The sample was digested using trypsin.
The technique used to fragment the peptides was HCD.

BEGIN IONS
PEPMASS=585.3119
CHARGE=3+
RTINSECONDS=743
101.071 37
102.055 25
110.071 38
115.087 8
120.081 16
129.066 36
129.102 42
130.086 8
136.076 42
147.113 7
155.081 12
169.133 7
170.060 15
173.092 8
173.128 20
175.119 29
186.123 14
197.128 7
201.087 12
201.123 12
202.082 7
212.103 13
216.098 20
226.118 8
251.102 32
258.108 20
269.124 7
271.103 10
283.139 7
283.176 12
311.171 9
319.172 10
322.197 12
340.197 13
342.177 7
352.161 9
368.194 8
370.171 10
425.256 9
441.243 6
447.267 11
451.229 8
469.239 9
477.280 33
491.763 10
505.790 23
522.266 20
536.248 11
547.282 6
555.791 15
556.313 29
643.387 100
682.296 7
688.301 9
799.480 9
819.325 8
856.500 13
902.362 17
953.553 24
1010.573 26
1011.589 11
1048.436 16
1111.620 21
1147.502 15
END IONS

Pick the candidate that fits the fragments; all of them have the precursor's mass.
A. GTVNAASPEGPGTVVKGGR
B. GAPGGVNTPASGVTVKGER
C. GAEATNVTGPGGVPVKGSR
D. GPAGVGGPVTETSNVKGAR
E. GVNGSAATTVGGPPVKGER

Candidate C. How many b and y ions match? 1 for A, 4 for B, 15 for C, 4 for D and 1 for E.

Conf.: almost certain, 99%
What each peak is: 101.071 (a2), 102.055 (imm. E), 129.066 (b2), 155.081 (int. GP), 169.133 (int. VP-CO), 173.092 (int. AT), 173.128 (int. VT-CO), 175.119 (y1), 186.123 (int. KG), 197.128 (int. VP), 201.087 (int. AE), 201.123 (int. VT), 212.103 (int. GPG), 216.098 (int. TN), 258.108 (b3), 269.124 (int. GPGG), 311.171 (int. PGGV), 319.172 (y3), 322.197 (y6(2+)), 447.267 (y4), 477.280 (y10(2+)), 505.790 (y11(2+)), 556.313 (y12(2+)), 643.387 (y6), 799.480 (y8), 856.500 (y9), 953.553 (y10), 1010.573 (y11), 1111.620 (y12)